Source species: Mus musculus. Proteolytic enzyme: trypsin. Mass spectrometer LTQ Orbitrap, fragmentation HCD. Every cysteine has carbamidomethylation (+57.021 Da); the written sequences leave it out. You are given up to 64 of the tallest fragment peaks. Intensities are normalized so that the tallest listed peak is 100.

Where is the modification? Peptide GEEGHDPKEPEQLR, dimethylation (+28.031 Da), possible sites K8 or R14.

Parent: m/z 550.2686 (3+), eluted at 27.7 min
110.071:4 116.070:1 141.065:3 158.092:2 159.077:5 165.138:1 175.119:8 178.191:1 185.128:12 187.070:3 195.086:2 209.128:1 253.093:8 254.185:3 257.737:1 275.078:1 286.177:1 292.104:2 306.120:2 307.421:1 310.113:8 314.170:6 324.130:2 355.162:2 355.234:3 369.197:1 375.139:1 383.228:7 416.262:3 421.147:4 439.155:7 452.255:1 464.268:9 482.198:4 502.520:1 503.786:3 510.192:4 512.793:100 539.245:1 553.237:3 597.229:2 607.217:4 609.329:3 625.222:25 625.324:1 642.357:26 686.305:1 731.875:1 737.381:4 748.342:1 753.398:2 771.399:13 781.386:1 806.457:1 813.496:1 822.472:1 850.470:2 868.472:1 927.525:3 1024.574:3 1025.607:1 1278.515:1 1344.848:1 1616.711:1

The site turns out to be K8: GEEGHDPK(me2)EPEQLR. Evidence: y1 at 175.119, y5 at 642.357 and y6 at 771.399. Fits K8. Does not fit R14.

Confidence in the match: fairly confident
Fragment matches:
512.793: y8++
642.357: y5
625.222: b6
771.399: y6
464.268: y7++
310.113: int. GHD
175.119: y1
253.093: int. HD
439.155: int. EGHD
383.228: int. PK(me2)E
159.077: a2
737.381: int. PK(me2)EPEQ
510.192: b5
482.198: a5
110.071: imm H
416.262: y3
1024.574: y8
187.070: b2
927.525: y7
254.185: int. PK(me2)
503.786: y8-H2O++
195.086: int. GH
324.130: int. EGH
306.120: int. EGH-H2O
597.229: a6
355.162: int. PEQ
158.092: y1-NH3
625.324: y5-NH3
286.177: int. K(me2)E
731.875: y12++